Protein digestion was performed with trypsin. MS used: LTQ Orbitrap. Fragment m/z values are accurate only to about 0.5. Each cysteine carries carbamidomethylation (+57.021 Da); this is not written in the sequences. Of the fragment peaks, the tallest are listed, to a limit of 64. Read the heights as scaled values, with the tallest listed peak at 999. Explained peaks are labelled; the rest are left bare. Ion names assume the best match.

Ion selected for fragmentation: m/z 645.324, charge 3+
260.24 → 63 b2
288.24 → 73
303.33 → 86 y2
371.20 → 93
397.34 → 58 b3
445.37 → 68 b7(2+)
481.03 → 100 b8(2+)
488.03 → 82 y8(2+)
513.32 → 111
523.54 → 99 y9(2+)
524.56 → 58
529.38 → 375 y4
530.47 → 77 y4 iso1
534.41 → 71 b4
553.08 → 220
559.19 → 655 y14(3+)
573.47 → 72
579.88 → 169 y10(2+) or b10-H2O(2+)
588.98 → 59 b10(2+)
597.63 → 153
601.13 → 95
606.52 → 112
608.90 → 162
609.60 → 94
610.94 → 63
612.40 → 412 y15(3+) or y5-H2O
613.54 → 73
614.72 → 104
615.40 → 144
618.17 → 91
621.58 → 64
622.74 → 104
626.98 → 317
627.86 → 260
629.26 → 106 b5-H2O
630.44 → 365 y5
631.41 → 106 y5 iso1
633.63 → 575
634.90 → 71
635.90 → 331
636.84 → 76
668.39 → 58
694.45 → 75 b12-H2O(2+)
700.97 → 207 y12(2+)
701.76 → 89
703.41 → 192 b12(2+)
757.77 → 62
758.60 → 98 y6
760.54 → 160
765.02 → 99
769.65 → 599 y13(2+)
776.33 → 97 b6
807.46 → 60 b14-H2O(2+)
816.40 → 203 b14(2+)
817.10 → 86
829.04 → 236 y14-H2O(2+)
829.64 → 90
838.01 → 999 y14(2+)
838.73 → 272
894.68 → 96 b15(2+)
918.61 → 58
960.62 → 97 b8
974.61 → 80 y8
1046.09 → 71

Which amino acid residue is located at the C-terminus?
K, that is, lysine.

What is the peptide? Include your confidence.
VCHHIELASEQTPERK
Assignment confidence: 0.99

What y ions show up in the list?
y2, y4, y5, y6, y8, y9, y12, y13 and y14.

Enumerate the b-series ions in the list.
b2, b3, b4, b6, b7, b8, b10, b12, b14 and b15.

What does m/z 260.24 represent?
At m/z 260.24 the ion is b2, which denotes the first 2 residues (VC), charge 1+.

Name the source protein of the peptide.
Glutamate decarboxylase (GAD1, Q04792), residues 528 to 543.